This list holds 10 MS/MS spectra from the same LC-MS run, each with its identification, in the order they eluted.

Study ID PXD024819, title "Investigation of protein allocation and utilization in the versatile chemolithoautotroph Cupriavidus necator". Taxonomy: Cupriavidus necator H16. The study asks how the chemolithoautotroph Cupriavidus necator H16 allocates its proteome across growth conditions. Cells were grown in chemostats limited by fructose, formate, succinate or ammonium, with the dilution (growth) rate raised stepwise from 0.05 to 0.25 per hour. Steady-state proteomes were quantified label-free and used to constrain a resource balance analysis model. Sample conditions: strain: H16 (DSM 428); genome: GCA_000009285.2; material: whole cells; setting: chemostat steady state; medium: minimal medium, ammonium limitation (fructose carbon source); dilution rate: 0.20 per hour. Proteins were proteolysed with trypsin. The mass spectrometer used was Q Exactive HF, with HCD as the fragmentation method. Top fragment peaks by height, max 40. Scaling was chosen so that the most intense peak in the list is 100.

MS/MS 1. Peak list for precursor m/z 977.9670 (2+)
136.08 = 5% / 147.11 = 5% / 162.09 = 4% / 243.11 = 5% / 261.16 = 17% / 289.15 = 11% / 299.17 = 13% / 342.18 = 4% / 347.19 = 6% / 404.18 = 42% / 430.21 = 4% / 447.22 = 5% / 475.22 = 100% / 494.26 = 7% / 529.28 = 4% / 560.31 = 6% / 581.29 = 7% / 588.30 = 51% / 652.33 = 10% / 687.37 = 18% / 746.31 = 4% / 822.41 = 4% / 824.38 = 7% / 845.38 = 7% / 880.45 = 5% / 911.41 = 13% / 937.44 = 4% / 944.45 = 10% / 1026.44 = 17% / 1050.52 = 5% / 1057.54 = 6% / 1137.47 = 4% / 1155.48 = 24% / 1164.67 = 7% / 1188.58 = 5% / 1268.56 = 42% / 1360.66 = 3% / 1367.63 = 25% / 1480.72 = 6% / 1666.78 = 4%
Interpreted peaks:
- 147.11: y1
- 347.19: y3
- 494.26: y4
- 581.29: y5
- 652.33: y6
- 824.38: y8
- 911.41: y9
- 1026.44: y10
- 1155.48: y11
- 1268.56: y12
- 1367.63: y13
- 1480.72: y14
- 1666.78: y16
- 289.15: b2
- 404.18: b3
- 475.22: b4
- 588.30: b5
- 687.37: b6
- 1188.58: b11
- 1137.47: y11-H2O
- 261.16: a2
- 447.22: a4
- 560.31: a5
- 136.08: imm Y
Match: [Delta:H(2)C(2)]-VYDALVLEDSGDASFAEK
Est. probability: 0.90
Also possible: none

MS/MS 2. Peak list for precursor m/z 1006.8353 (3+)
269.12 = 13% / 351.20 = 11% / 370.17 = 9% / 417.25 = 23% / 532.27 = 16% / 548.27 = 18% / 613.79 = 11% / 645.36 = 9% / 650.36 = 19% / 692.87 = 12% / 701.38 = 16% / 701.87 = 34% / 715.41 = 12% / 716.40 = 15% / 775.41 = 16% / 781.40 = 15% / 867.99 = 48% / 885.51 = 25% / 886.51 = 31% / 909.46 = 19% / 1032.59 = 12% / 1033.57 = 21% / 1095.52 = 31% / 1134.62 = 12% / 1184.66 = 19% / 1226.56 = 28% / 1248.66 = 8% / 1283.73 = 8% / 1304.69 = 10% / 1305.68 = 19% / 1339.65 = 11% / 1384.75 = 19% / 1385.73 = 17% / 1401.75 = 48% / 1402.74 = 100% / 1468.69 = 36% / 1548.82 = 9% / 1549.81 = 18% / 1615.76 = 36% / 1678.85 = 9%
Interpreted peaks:
- 417.25: y3
- 532.27: y4
- 645.36: y5
- 716.40: y6
- 886.51: y8
- 1033.57: y9
- 1134.62: y10
- 1248.66: y11
- 1305.68: y12
- 1402.74: y13
- 701.87: y13^2
- 1549.81: y14
- 775.41: y14^2
- 1678.85: y15
- 650.36: b7
- 781.40: b8
- 909.46: b9
- 1095.52: b11
- 548.27: b11^2
- 1226.56: b12
- 613.79: b12^2
- 1339.65: b13
- 1468.69: b14
- 1615.76: b15
- 692.87: y13-H2O^2
- 269.12: internal PGN
- 370.17: internal PGNT
Match: VHGLSGVMQGEMLEFPGNTFGLALN[Deamidated]LER selected as M+1
Est. probability: 0.90
Also possible: none
Molecular formula: C133H209N35O41S2

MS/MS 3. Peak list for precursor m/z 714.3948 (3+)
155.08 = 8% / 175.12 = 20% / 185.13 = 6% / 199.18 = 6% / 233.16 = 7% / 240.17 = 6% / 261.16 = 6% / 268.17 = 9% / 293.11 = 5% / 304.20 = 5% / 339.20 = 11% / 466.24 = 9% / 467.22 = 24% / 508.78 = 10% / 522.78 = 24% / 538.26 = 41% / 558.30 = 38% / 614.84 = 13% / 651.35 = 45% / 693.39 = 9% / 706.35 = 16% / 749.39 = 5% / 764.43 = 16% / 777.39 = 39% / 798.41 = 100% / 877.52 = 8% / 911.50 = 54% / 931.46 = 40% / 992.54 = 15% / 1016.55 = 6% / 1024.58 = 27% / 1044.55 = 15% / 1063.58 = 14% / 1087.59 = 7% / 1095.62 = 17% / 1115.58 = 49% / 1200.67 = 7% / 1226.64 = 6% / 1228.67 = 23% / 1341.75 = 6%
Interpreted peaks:
- 175.12: y1
- 467.22: y3
- 538.26: y4
- 651.35: y5
- 798.41: y6
- 911.50: y7
- 1024.58: y8
- 1095.62: y9
- 706.35: b6
- 777.39: b7
- 931.46: b9
- 466.24: b9^2
- 1044.55: b10
- 522.78: b10^2
- 1115.58: b11
- 558.30: b11^2
- 1228.67: b12
- 614.84: b12^2
- 1341.75: b13
- 749.39: a7
- 1016.55: a10
- 1087.59: a11
- 1200.67: a12
- 155.08: internal PG
- 185.13: internal LA
- 233.16: internal LF-CO
- 261.16: internal LF
- 268.17: internal PGL
- 293.11: internal YE
- 339.20: internal APGL
Match: SRGIYEAPGLALLFIAYER selected as M+2
Est. probability: 0.99
Also possible: none
Molecular formula: C100H155N25O27

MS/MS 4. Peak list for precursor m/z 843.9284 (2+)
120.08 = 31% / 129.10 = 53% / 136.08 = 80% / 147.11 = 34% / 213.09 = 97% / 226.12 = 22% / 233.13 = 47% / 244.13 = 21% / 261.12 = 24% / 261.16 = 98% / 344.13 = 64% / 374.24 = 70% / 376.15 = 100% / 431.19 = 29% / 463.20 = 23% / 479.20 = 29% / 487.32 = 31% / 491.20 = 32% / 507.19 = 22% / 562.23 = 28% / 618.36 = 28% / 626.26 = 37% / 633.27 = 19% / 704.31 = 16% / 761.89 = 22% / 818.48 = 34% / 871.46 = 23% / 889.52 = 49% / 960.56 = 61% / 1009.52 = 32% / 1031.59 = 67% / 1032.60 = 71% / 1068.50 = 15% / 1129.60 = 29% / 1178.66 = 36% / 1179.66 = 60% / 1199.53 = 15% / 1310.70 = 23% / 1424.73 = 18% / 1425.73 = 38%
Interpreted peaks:
- 147.11: y1
- 261.16: y2
- 374.24: y3
- 487.32: y4
- 618.36: y5
- 818.48: y7
- 889.52: y8
- 960.56: y9
- 1031.59: y10
- 1178.66: y11
- 1424.73: y13
- 261.12: b2
- 376.15: b3
- 507.19: b4
- 129.10: y1-H2O
- 244.13: y2-NH3
- 233.13: a2
- 479.20: a4
- 213.09: internal PD
- 344.13: internal PDM
- 491.20: internal PDMF
- 562.23: internal PDMFA
- 633.27: internal PDMFAA
- 120.08: imm F
- 136.08: imm Y
- 1032.60: y10 isotope
- 1179.66: y11 isotope
- 1425.73: y13 isotope
Match: YPDMFAAASLMILNK selected as M+2
Est. probability: 0.99
Also possible: none
Molecular formula: C77H121N17O21S2

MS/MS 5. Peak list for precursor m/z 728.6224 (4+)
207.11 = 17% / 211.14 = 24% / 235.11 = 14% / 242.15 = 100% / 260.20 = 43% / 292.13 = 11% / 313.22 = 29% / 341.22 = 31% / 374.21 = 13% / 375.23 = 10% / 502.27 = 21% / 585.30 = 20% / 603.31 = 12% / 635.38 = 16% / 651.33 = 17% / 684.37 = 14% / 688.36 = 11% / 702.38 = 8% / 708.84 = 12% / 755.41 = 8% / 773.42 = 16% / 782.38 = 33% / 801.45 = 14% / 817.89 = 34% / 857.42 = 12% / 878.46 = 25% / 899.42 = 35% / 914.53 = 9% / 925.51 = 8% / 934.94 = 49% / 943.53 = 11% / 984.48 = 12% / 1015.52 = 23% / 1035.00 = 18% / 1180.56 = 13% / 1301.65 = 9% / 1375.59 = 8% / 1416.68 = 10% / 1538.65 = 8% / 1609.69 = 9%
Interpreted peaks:
- 260.20: y2
- 375.23: y3
- 635.38: y5
- 878.46: y8
- 1015.52: y9
- 1301.65: y12
- 651.33: y12^2
- 1416.68: y13
- 708.84: y13^2
- 782.38: y14^2
- 817.89: y15^2
- 899.42: y16^2
- 934.94: y17^2
- 984.48: y18^2
- 1035.00: y19^2
- 1180.56: y21^2
- 857.42: y23^3
- 242.15: b3
- 341.22: b4
- 943.53: b9
- 925.51: b9-H2O
- 313.22: a4
- 207.11: internal AY-CO
- 211.14: internal PI
- 235.11: internal AY
- 292.13: internal YQ
- 374.21: internal PIY
- 502.27: internal PIYQ
- 603.31: internal PIYQT
- 702.38: internal PIYQTV
Match: AVAVPIYQTVAYAFDSAQHGADLFDLK selected as M+1
Est. probability: 0.99
Also possible: none
Molecular formula: C135H200N32O40

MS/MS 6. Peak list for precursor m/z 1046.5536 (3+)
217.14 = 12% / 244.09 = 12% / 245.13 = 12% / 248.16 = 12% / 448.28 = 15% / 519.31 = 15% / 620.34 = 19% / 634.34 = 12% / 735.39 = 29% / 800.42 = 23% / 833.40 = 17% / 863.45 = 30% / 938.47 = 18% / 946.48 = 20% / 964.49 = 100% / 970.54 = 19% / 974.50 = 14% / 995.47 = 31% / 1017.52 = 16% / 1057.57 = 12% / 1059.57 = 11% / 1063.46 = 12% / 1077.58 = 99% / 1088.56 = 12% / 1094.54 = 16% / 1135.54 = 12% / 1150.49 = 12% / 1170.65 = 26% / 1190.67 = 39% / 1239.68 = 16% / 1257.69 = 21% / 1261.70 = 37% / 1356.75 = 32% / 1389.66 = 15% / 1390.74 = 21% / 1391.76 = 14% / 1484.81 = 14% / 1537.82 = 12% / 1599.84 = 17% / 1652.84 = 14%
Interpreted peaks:
- 248.16: y2
- 448.28: y4
- 519.31: y5
- 634.34: y6
- 735.39: y7
- 863.45: y8
- 964.49: y9
- 1077.58: y10
- 1190.67: y11
- 1261.70: y12
- 1390.74: y13
- 1537.82: y14
- 1652.84: y15
- 245.13: b2
- 970.54: b8
- 1057.57: b9
- 1170.65: b10
- 1257.69: b11
- 1356.75: b12
- 1484.81: b13
- 1599.84: b14
- 800.42: b14^2
- 946.48: y9-H2O
- 1059.57: y10-H2O
- 1239.68: b11-H2O
- 620.34: b11-H2O^2
- 217.14: a2
- 244.09: internal QD
Match: FPIRVELDSLSVQDFEAILTQTDASLTK selected as M+1
Est. probability: 0.99
Also possible: none
Molecular formula: C140H226N34O47

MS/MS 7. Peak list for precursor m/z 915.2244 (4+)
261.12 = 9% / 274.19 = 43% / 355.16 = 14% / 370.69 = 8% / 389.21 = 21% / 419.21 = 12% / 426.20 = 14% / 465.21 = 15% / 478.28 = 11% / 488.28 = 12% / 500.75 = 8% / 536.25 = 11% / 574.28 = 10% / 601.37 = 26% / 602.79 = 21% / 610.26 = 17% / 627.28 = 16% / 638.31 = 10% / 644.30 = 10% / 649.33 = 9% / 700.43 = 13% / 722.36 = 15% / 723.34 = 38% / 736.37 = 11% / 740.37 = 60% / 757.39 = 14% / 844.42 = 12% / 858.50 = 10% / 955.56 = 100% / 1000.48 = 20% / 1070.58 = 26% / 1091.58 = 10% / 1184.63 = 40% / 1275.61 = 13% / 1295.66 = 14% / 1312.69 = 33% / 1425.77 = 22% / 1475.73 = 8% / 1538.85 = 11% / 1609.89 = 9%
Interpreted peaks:
- 274.19: y2
- 389.21: y3
- 488.28: y4
- 601.37: y5
- 700.43: y6
- 858.50: y8
- 955.56: y9
- 478.28: y9^2
- 1070.58: y10
- 1184.63: y11
- 1312.69: y12
- 1425.77: y13
- 1538.85: y14
- 1609.89: y15
- 1091.58: y20^2
- 627.28: b5
- 740.37: b6
- 1000.48: b8
- 1275.61: b11
- 1475.73: b13
- 1295.66: y12-NH3
- 610.26: b5-NH3
- 722.36: b6-H2O
- 723.34: b6-NH3
- 261.12: internal PY
- 355.16: internal PQE
- 426.20: internal PQEA
- 465.21: internal PYFG
- 536.25: internal PYFGA
- 644.30: internal PQEAFA
- 649.33: internal PYFGAL
Match: QQQNQLPYFGALSPQEAFALLQNDPSAVLVDVR selected as M+1
Est. probability: 0.99
Also possible: none
Molecular formula: C164H254N44O51

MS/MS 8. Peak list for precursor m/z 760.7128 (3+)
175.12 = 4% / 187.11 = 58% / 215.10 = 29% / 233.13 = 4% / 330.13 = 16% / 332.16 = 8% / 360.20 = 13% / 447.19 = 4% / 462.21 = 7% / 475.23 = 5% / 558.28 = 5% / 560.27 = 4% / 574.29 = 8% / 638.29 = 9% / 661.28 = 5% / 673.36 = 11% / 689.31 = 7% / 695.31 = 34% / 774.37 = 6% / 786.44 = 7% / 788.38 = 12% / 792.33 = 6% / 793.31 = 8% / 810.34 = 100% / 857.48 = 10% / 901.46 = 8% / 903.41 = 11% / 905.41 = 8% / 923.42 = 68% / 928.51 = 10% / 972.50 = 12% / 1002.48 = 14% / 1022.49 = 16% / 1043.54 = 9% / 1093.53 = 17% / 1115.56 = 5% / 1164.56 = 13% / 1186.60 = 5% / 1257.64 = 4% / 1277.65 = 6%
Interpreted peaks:
- 175.12: y1
- 360.20: y3
- 475.23: y4
- 638.29: y5
- 695.31: y6
- 810.34: y7
- 923.42: y8
- 462.21: y8^2
- 1022.49: y9
- 1093.53: y10
- 1164.56: y11
- 1277.65: y12
- 215.10: b2
- 330.13: b3
- 661.28: b6
- 774.37: b7
- 903.41: b8
- 1002.48: b9
- 1115.56: b10
- 1186.60: b11
- 1257.64: b12
- 792.33: y7-H2O
- 793.31: y7-NH3
- 905.41: y8-H2O
- 187.11: a2
- 332.16: internal PYA
- 447.19: internal DPYA
- 574.29: internal PYALE
- 673.36: internal PYALEV
Match: DVDPYALEVLAAVLN[Deamidated]GYDNAR selected as M+1
Est. probability: 0.90
Also possible: none
Molecular formula: C101H155N25O35

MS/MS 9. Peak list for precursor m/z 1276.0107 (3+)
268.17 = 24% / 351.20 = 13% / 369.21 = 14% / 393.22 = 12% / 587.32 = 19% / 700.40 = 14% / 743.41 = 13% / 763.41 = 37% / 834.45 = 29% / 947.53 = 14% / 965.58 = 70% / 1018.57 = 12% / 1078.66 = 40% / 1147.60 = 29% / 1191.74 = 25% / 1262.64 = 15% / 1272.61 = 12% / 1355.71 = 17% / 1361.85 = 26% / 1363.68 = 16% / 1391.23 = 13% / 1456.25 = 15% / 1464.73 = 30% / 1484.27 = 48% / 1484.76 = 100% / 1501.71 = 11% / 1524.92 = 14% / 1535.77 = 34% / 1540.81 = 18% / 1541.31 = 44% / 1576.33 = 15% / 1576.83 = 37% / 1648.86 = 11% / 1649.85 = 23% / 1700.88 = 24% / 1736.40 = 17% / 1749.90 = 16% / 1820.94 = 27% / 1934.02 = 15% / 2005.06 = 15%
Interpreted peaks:
- 393.22: y3
- 763.41: y7
- 834.45: y8
- 947.53: y9
- 1018.57: y10
- 1147.60: y11
- 1262.64: y12
- 1363.68: y13
- 1464.73: y14
- 1535.77: y15
- 1648.86: y16
- 1749.90: y17
- 1820.94: y18
- 1934.02: y19
- 2005.06: y20
- 1355.71: y28^2
- 1391.23: y29^2
- 1484.27: y31^2
- 1540.81: y32^2
- 1576.33: y33^2
- 1649.85: y34^2
- 743.41: b8
- 268.17: internal PVA
- 369.21: internal PVAT
- 587.32: internal PVATFA
- 1484.76: y31^2 isotope
- 1541.31: y32^2 isotope
- 1576.83: y33^2 isotope
Match: GVPVATFAIGEAGAANAALHAIATLATTDEALAGALEAFR selected as M+3
Est. probability: 0.99
Also possible: none
Molecular formula: C170H272N46O54

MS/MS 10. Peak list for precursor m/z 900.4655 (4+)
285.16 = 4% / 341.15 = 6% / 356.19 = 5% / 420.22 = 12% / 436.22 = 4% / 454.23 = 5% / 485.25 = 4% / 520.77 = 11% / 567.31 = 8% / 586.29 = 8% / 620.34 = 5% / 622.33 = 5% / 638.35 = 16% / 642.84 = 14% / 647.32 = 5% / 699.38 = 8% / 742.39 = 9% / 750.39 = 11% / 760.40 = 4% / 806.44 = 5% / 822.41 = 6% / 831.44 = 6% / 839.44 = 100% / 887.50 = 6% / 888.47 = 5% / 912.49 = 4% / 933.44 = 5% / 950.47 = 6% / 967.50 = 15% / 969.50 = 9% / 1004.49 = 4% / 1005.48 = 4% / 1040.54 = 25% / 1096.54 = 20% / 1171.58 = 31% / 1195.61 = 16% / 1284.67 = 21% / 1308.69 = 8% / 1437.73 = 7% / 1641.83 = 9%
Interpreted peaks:
- 742.39: y7
- 839.44: y8
- 420.22: y8^2
- 967.50: y9
- 1096.54: y10
- 1195.61: y11
- 1308.69: y12
- 1437.73: y13
- 1641.83: y15
- 341.15: b4
- 454.23: b5
- 567.31: b6
- 638.35: b7
- 806.44: b9
- 969.50: b10
- 1040.54: b11
- 1171.58: b12
- 1284.67: b13
- 822.41: y8-NH3
- 950.47: y9-NH3
- 436.22: b5-H2O
- 620.34: b7-H2O
- 285.16: internal GVQ
- 356.19: internal AGVQ
- 622.33: internal PPREAA
- 647.32: internal PAYAML
Match: GPADLLAPAYAMLLAGVQAMGFEIVEQPPREAAQA selected as M+3
Est. probability: 0.99
Also possible: none
Molecular formula: C161H255N41O48S2